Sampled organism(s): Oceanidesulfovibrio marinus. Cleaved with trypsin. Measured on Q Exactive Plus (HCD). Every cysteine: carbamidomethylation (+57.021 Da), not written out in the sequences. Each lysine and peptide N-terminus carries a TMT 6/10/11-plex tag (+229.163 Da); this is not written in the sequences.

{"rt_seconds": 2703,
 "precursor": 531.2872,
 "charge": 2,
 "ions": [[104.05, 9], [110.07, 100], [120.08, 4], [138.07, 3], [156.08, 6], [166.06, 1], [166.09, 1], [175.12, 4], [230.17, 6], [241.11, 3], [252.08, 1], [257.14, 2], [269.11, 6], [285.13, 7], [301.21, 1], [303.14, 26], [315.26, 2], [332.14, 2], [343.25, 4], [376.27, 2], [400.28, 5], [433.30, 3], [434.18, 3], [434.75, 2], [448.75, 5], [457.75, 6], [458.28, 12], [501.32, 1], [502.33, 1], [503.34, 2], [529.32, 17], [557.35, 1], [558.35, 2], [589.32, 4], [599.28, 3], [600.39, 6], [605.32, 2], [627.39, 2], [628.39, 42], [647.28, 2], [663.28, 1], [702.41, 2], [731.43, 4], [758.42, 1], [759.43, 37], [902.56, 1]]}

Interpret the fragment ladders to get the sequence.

Since the precursor at m/z 531.2872 has charge 2+, its neutral mass is 1060.560 Da.

y fragments, read from the C-terminus, starting with one water and one proton (19.018):
y1 166.09: +147.07 = F
y2 303.14: +137.05 = H
y3 434.18: +131.04 = M
Subtracting the last y ion from MH+: 627.39 = a gap (residues unknown)

b series, read from the N-terminus, starting from a proton (1.007):
b1 343.25: +342.24 = L/I with the terminal +229.16
b2 458.28: +115.03 = D
b3 529.32: +71.04 = A
b4 628.39: +99.07 = V
b5 759.43: +131.04 = M
Last b ion to whole peptide (MH+, less water): 284.13 = tentatively F + H, order unknown

Answer: the peptide is IDAVMHF, with calculated mass 1060.558 Da. These steps cannot tell L from I.

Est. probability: 98%
Explained peaks:
110.07  Imm-H
628.39  b(4)
759.43  b(5)
303.14  y(2)
529.32  b(3)
458.28  b(2)
104.05  Imm-M
285.13  y(2)-H2O
230.17  tag ion
269.11  internal MH
600.39  a(4)
448.75  b(6)^2
120.08  Imm-F
731.43  a(5)
343.25  b(1)
434.18  y(3)
241.11  internal MH-CO
315.26  a(1)
501.32  a(3)
166.09  y(1)